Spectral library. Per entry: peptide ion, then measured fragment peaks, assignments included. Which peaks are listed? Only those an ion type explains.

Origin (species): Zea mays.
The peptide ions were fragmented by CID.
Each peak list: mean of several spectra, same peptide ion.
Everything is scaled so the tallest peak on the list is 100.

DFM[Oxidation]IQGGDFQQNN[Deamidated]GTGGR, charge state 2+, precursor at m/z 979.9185
232.133,26 <y2>
289.160,24 <y3>
346.137,31 <b3-CH4SO>
410.125,96 <b3>
447.232,41 <y5>
495.216,29 <a4>
523.212,100 <b4>
562.246,29 <y6>
651.271,97 <b5>
676.291,54 <y7>
718.807,27 <y14^2>
804.351,90 <y8>
880.343,65 <b8>
932.400,37 <y9>
971.399,42 <precursor-NH3^2>
1009.382,37 <b9-H2O>
1308.553,55 <y13>
How sure: 0.99